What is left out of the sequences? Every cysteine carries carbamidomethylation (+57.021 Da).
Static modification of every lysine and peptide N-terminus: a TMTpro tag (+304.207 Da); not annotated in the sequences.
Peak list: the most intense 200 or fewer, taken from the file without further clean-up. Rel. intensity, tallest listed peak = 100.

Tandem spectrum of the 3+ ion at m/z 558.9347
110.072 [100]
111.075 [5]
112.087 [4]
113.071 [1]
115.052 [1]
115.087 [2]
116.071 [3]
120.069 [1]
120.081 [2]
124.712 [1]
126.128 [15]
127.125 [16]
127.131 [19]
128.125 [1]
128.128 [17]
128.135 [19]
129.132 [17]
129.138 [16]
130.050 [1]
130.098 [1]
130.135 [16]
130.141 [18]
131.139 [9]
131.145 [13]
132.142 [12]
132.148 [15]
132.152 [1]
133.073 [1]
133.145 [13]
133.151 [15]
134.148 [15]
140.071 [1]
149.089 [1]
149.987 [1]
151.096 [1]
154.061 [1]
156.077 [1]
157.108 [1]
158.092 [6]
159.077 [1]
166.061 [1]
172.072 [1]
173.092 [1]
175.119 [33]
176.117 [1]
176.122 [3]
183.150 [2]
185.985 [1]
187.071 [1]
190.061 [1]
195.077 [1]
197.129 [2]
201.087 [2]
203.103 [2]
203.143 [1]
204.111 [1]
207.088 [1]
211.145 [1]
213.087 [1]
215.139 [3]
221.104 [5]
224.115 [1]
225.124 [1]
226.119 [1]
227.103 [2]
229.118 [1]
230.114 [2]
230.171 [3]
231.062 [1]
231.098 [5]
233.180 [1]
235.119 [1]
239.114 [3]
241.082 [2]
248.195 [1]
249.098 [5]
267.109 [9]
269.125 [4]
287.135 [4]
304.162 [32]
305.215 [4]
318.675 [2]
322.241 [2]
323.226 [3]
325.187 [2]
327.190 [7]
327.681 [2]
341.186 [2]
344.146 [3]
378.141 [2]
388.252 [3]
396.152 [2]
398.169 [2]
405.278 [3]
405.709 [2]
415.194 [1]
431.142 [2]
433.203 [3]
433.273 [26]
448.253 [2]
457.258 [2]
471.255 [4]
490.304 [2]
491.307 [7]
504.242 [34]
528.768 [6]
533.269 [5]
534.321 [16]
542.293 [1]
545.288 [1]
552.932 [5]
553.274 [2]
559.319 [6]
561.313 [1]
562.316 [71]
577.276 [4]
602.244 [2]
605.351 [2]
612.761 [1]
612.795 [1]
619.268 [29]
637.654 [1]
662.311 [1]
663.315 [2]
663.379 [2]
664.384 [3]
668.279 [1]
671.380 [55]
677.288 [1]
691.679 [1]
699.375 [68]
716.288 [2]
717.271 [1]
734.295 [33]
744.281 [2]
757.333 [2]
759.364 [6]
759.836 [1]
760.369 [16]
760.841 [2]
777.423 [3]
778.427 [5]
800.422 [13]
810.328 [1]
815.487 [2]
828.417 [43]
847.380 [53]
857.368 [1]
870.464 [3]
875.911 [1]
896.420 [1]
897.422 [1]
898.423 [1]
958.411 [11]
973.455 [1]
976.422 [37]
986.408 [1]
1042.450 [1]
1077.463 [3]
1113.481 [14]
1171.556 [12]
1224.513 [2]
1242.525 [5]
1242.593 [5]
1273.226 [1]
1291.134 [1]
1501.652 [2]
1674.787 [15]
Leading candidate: QQ(+0.98)HELDDAEER
Probability correct: 99%
PTMs: deamidation on Q2
Elemental formula: C62[13C]7H108N18[15N]2O28
Explained intensity: 85%
Bonds covered: 10 of 10
Source protein: Myosin heavy chain, cardiac muscle isoform isoform X3 (LOC103050634, A0A9F2QWV4)
Order taken from the database: none
Explained peaks:
110.072 → Imm-H
111.075 → Imm-H 13C
112.087 → Imm-R-NH3
126.128 → tag reporter
127.125 → tag reporter
127.131 → tag reporter
128.125 → tag reporter
128.128 → tag reporter
128.135 → tag reporter
129.132 → tag reporter
129.138 → tag reporter
130.135 → tag reporter
130.141 → tag reporter
131.139 → tag reporter
131.145 → tag reporter
132.142 → tag reporter
132.148 → tag reporter
132.152 → tag reporter
133.145 → tag reporter
133.151 → tag reporter
134.148 → tag reporter
157.108 → y1-H2O
158.092 → y1-NH3
159.077 → int(DA-CO)
173.092 → int(AE-CO)
175.119 → y1
176.122 → y1 13C
187.071 → int(DA)
201.087 → int(AE)
229.118 → int(LD)
231.062 → int(DD)
239.114 → int(Q(+0.98)H-CO)
267.109 → int(Q(+0.98)H)
287.135 → y2-NH3
304.162 → y2
305.215 → intact tag
341.186 → b3-H2O^2
344.146 → int(LDD)
378.141 → int(Q(+0.98)HE-H2O)
396.152 → int(Q(+0.98)HE)
405.278 → a1
405.709 → b4-H2O^2
415.194 → y3-H2O
431.142 → int(DDAE)
433.203 → y3
433.273 → b1
471.255 → b5^2
504.242 → y4
528.768 → b6^2
534.321 → a2
545.288 → b2-NH3
552.932 → precursor-H2O^3
562.316 → b2
577.276 → b7-H2O^2
602.244 → y5-NH3
612.761 → y10-H2O^2
612.795 → b8-H2O^2
619.268 → y5
671.380 → a3
699.375 → b3
716.288 → y6-H2O
717.271 → y6-NH3
734.295 → y6
800.422 → a4
828.417 → b4
847.380 → y7
958.411 → y8-H2O
976.422 → y8
1113.481 → y9
1171.556 → b7
1224.513 → y10-H2O
1242.525 → y10
1242.593 → b8
1674.787 → precursor

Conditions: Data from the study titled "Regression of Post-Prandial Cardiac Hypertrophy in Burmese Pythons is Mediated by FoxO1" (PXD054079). Sample from Python bivittatus. The sample: material: heart ventricle tissue; mixed: pooled feeding timepoints (TMT multiplex). Protease used: trypsin. The experiment used Q Exactive HF-X as its mass spectrometer. Fragment m/z values are singly charged equivalents where a charge could be assigned, and as recorded otherwise.